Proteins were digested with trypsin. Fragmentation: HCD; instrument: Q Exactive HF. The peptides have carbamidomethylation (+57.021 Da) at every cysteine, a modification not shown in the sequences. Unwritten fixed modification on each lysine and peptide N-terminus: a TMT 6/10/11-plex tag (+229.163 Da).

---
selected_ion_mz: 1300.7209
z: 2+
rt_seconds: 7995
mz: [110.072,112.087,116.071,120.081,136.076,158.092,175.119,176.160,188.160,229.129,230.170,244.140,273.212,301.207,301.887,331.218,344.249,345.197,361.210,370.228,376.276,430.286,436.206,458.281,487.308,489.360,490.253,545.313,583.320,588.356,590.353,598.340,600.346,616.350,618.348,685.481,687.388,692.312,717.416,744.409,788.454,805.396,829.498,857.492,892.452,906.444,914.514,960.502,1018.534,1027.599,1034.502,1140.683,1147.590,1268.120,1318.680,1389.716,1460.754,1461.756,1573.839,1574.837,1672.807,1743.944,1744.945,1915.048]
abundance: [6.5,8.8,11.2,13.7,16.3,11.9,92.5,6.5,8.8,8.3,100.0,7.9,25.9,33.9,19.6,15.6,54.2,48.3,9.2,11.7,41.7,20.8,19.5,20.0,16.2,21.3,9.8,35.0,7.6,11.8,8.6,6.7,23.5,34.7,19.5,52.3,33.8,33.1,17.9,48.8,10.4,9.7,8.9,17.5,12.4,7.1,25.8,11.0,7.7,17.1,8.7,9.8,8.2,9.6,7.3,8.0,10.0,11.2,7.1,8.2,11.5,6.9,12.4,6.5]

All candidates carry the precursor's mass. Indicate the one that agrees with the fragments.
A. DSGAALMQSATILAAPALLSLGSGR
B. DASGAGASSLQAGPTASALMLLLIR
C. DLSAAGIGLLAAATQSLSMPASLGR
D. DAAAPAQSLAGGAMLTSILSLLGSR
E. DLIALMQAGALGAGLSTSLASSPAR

Chosen: C (DLSAAGIGLLAAATQSLSMPASLGR). Per candidate, the matched b and y ions number 3 for A, 2 for B, 18 for C, 2 for D and 3 for E.

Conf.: 99%
Matched peaks:
| m/z | ion |
|---|---|
| 112.087 | R-NH3 immonium |
| 158.092 | y1-NH3 |
| 175.119 | y1 |
| 230.170 | tag ion |
| 345.197 | b1 |
| 430.286 | a2 |
| 458.281 | b2 |
| 545.313 | b3 |
| 583.320 | y6-NH3 |
| 588.356 | a4 |
| 598.340 | b4-H2O |
| 600.346 | y6 |
| 616.350 | b4 |
| 687.388 | b5 |
| 744.409 | b6 |
| 829.498 | a7 |
| 857.492 | b7 |
| 914.514 | b8 |
| 1018.534 | y10 |
| 1027.599 | b9 |
| 1140.683 | b10 |
| 1318.680 | y13 |
| 1389.716 | y14 |
| 1460.754 | y15 |
| 1461.756 | y15+i |
| 1573.839 | y16 |
| 1574.837 | y16+i |
| 1743.944 | y18 |
| 1744.945 | y18+i |